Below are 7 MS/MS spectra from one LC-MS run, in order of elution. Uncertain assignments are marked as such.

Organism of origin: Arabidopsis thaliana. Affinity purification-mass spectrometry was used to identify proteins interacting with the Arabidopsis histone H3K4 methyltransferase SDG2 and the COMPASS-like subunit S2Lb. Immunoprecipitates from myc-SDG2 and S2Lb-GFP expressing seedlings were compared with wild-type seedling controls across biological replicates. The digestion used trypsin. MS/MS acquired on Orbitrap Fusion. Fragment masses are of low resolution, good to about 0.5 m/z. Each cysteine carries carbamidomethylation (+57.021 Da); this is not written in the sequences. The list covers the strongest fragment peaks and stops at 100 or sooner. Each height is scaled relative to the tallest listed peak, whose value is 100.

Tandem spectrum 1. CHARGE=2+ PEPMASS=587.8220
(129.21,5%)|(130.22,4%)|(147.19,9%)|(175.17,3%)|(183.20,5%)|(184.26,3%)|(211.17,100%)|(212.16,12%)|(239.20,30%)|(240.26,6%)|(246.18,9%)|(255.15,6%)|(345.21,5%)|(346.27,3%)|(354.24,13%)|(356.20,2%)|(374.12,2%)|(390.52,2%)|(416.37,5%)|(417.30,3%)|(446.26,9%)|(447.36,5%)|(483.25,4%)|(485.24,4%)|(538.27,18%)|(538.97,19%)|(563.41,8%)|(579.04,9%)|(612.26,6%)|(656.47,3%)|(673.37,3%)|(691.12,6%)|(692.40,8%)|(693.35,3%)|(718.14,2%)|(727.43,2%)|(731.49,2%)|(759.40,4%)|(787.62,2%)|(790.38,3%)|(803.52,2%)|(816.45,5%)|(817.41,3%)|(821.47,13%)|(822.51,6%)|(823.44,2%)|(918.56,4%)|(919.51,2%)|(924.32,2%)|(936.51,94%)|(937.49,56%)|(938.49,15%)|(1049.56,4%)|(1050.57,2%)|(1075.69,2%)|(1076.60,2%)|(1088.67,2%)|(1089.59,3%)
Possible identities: {"[Delta:H(2)C(2)]-VLDEEFGIVK": "favoured, 75%"}
Peak identities: 211.17: a(2), 936.51: y(8), 937.49: y(8)+i, 239.20: b(2), 821.47: y(7), 354.24: b(3), 246.18: y(2), 579.04: precursor-H2O²⁺, 147.19: y(1), 692.40: y(6), 563.41: y(5), 612.26: b(5), 822.51: y(7)+i, 816.45: b(7), 129.21: y(1)-H2O, 416.37: y(4), 483.25: b(4), 918.56: y(8)-H2O, 759.40: b(6), 1049.56: y(9), 693.35: y(6)+i, 817.41: b(7)+i, 803.52: y(7)-H2O, 1050.57: y(9)+i

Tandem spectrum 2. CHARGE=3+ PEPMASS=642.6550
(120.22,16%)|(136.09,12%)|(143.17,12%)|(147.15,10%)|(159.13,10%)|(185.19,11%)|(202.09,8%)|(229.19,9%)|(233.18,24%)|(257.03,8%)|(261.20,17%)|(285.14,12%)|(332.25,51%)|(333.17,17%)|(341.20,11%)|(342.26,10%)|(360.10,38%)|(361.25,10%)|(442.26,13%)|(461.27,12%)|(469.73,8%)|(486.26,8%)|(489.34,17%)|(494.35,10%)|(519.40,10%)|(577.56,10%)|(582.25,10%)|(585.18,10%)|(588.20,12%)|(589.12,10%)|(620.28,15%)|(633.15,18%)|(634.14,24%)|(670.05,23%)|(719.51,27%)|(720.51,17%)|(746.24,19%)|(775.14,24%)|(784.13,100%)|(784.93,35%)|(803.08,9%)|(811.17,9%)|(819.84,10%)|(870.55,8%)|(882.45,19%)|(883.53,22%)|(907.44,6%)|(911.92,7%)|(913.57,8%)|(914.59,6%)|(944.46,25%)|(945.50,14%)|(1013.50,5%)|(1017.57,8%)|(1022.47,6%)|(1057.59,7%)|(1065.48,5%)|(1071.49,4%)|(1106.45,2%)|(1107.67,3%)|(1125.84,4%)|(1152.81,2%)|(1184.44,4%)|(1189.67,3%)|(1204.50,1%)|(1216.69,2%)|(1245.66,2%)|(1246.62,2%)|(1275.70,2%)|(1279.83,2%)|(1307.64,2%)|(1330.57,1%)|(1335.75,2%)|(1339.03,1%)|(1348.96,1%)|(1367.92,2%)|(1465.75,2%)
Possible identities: {"[Delta:H(2)C(2)]-FWEVVNLEHGIDQTGR": "probable, 85%"}
Precursor mass error: +0.0 ppm | Taxon: Arabidopsis thaliana
Peak identities: 784.13: y(14)²⁺, 332.25: a(2), 360.10: b(2), 719.51: y(13)²⁺, 670.05: y(12)²⁺, 883.53: y(8), 746.24: y(7), 489.34: b(3), 120.22: F immonium, 620.28: y(11)²⁺, 442.26: y(8)²⁺, 588.20: b(4), 461.27: y(4), 582.25: b(9)-NH3²⁺ or b(9)-H2O²⁺, 159.13: W immonium, 361.25: b(2)+i, 585.18: y(15)³⁺, 1107.67: y(10)-H2O, 1465.75: b(12)

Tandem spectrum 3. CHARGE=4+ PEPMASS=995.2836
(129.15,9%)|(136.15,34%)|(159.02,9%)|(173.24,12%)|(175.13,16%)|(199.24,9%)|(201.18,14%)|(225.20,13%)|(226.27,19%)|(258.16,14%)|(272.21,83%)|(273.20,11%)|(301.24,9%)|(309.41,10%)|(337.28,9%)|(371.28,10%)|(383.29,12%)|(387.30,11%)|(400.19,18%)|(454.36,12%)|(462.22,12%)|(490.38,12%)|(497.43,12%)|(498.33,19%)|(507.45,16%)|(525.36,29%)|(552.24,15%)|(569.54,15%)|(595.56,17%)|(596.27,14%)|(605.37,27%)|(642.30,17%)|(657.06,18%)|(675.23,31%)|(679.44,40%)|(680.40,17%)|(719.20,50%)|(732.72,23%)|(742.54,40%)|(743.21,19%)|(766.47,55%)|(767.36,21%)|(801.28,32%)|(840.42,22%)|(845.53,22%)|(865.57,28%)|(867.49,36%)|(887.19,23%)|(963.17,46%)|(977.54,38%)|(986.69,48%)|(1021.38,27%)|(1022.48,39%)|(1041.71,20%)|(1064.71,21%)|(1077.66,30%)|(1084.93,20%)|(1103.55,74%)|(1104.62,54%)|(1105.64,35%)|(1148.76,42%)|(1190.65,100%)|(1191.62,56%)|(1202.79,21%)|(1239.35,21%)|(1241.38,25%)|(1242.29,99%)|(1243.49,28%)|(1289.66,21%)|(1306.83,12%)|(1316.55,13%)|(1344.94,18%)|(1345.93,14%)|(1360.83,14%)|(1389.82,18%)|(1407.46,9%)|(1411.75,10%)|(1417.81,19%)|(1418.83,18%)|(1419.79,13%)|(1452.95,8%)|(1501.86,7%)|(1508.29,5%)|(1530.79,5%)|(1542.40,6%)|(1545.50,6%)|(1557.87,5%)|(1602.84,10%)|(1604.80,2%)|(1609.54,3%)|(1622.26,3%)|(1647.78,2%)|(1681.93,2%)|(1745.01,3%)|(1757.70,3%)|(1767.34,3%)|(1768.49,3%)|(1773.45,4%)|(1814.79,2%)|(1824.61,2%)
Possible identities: {"GPSIVAPQILKPDITAPGVSVIAAYTGAVSPTNEQFDPR at M+1": "probable, 90%"}
Peak identities: 1190.65: y(10), 272.21: y(2), 1103.55: y(9), 1191.62: y(10)+i, 1148.76: b(24)²⁺, 136.15: Y immonium, 1077.66: b(22)²⁺, 525.36: b(6), 1021.38: b(21)²⁺, 845.53: b(9)-H2O, 1289.66: y(11), 1417.81: y(13), 1344.94: b(28)²⁺, 1418.83: y(13)+i, 175.13: y(1), 454.36: b(5), 387.30: y(3), 337.28: b(4)-H2O, 1530.79: b(15), 1557.87: y(30)²⁺

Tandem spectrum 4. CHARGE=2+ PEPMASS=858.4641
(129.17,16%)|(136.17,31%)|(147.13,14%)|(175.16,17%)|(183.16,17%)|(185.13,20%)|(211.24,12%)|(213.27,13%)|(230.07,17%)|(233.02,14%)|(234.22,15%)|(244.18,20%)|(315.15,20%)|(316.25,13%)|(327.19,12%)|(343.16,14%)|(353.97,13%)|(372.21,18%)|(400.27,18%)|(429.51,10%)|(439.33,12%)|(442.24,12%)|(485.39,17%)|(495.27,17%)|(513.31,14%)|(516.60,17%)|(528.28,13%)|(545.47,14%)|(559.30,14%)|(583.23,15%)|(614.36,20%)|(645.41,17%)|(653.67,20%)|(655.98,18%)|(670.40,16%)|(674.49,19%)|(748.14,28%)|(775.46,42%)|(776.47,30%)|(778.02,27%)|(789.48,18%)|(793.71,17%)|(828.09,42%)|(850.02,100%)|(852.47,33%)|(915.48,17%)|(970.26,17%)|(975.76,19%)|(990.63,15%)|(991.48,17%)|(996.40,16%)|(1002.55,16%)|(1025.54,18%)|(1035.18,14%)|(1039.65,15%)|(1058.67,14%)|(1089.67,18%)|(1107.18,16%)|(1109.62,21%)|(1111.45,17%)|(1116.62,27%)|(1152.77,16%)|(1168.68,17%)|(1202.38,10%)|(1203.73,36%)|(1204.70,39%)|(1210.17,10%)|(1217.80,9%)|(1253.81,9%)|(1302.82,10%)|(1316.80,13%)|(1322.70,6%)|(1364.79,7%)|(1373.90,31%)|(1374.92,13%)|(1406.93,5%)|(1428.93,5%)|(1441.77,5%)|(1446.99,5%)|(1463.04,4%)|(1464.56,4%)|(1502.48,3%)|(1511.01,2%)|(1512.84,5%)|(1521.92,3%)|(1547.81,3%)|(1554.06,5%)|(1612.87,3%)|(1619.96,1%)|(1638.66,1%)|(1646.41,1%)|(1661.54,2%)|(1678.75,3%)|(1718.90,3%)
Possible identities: {"N[Deamidated]GGLGLSDIITQIQASK": "probable, 95%"}
Precursor mass error: +2.0 ppm
Peak identities: 775.46: y(7), 1203.73: y(11), 1373.90: y(13), 1116.62: y(10), 315.15: a(4), 674.49: y(6), 1025.54: b(11)-NH3, 372.21: a(5), 400.27: b(5), 495.27: b(6)-H2O, 485.39: a(6), 230.07: b(3), 129.17: y(1)-H2O, 234.22: y(2), 343.16: b(4), 513.31: b(6), 147.13: y(1), 1316.80: y(12), 1374.92: y(13)+i

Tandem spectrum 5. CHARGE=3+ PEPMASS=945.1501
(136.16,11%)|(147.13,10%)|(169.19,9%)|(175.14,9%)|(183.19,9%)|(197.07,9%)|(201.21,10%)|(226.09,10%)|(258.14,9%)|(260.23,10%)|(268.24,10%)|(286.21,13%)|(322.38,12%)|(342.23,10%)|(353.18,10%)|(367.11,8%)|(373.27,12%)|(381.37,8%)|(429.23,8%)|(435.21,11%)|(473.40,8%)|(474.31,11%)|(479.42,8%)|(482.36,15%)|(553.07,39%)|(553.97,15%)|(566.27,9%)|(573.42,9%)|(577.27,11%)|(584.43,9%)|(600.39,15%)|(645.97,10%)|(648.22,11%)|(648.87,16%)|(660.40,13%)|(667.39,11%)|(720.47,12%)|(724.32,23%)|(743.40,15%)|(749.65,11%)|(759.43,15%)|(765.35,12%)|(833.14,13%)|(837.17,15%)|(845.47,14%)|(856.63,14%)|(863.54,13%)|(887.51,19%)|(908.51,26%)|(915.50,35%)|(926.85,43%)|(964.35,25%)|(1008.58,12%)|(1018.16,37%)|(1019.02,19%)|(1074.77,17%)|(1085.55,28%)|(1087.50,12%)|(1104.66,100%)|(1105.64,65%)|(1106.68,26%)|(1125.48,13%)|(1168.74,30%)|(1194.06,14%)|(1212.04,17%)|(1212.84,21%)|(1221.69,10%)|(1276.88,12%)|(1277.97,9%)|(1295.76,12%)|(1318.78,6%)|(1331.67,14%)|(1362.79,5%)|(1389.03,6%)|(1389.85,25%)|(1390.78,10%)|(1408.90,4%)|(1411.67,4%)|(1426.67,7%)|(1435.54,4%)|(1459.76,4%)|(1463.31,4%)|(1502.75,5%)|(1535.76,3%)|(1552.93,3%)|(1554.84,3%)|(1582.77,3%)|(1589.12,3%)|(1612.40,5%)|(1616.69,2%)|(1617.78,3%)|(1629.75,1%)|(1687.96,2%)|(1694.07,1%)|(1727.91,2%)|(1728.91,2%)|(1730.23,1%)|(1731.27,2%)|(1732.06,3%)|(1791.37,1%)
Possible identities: {"TTGLTDAVQTGTGQLN[Deamidated]GIPVALGVMDFR": "favoured, 80%"}
Peak identities: 1104.66: y(10), 1105.64: y(10)+i, 553.07: y(10)²⁺, 908.51: y(8), 1389.85: y(13), 724.32: y(6), 887.51: b(9), 759.43: b(8), 856.63: b(18)-H2O²⁺, 1331.67: b(14), 660.40: b(7), 1087.50: y(21)²⁺ or y(10)-NH3, 373.27: b(4), 667.39: y(5), 474.31: b(5), 260.23: b(3), 1390.78: y(13)+i, 175.14: y(1), 1426.67: b(15)-H2O, 1502.75: y(14), 1687.96: y(16), 1616.69: b(17)

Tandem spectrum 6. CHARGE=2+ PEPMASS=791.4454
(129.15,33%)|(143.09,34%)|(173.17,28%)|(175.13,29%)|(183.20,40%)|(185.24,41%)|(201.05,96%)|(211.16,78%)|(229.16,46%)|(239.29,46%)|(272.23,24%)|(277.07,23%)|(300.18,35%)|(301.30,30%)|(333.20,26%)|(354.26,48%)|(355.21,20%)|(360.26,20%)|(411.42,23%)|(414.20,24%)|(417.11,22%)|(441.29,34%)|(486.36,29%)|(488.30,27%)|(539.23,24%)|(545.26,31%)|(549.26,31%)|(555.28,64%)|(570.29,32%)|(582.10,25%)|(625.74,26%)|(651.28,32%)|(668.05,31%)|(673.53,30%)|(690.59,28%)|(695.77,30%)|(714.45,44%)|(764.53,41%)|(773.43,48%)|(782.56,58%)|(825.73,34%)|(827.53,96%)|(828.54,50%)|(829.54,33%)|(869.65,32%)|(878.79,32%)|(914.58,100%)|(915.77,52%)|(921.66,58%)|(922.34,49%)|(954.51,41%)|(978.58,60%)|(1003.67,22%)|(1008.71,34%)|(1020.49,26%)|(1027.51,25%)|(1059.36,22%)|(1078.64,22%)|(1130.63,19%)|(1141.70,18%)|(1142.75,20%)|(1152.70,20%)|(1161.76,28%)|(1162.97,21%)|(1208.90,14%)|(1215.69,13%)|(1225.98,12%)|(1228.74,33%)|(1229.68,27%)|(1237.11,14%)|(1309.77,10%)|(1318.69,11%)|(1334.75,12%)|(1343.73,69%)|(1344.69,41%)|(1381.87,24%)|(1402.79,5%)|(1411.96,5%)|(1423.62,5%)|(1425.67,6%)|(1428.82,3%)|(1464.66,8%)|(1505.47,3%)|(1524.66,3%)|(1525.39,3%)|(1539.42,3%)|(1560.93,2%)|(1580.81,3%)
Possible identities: {"[Delta:H(2)C(2)]-VLDSGGLSPELSILR": "probable, 85%"}
Precursor mass error: -0.7 ppm
Peak identities: 914.58: y(8), 827.53: y(7), 211.16: a(2), 1343.73: y(13), 555.28: b(6), 782.56: precursor-H2O²⁺, 915.77: y(8)+i, 828.54: y(7)+i, 354.26: b(3), 239.29: b(2), 1344.69: y(13)+i, 441.29: b(4), 1228.74: y(12), 175.13: y(1), 488.30: y(4), 1229.68: y(12)+i, 1027.51: y(9), 414.20: y(7)²⁺, 1141.70: y(11)

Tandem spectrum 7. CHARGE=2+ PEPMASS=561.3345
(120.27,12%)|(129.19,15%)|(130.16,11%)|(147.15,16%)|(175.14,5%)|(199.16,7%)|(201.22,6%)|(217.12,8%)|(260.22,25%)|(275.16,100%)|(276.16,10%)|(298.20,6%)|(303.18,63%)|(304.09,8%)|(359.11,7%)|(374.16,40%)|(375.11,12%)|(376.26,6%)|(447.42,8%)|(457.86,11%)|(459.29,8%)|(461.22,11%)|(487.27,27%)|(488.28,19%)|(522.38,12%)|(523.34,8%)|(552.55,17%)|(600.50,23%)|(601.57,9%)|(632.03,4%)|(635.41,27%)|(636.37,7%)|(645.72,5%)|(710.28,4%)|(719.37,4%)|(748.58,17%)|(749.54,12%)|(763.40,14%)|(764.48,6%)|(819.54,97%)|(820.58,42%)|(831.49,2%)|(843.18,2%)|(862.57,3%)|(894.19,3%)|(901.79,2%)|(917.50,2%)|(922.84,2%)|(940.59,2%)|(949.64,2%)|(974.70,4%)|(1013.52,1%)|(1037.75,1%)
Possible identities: no confident match